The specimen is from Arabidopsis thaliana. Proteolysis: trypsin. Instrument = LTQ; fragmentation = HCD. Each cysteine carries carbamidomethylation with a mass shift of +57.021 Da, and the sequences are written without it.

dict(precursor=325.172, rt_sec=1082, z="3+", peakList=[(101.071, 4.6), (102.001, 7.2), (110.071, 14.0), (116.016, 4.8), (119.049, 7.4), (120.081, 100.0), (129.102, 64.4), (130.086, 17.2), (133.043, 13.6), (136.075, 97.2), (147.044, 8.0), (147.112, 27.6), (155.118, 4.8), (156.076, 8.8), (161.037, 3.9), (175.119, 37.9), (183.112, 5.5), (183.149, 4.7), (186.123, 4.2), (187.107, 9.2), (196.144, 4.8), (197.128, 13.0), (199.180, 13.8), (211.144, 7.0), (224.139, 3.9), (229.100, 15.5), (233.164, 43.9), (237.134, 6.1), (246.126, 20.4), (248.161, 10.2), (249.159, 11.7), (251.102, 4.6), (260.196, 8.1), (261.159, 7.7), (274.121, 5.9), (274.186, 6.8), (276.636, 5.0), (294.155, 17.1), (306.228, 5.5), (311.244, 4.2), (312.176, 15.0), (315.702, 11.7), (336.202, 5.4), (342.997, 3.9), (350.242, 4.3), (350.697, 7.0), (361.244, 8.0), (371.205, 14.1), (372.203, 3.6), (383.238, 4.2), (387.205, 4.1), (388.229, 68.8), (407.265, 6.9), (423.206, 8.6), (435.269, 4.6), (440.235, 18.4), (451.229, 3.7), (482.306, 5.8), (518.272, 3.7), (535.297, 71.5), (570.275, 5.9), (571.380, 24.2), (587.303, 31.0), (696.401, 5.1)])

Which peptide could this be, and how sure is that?
CLIFQHR, probability 0.98

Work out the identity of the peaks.
immonium Q at 101.071 | immonium H at 110.071 | immonium F at 120.081 | a1 at 133.043 | y1 at 175.119 | a2 at 246.126 | b2 at 274.121 | y4 2+ at 294.155 | y2 at 312.176 | y5 2+ at 350.697 | b3 at 387.205 | y3-NH3 at 423.206 | y3 at 440.235 | y4-NH3 at 570.275 | y4 at 587.303

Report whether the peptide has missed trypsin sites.
None.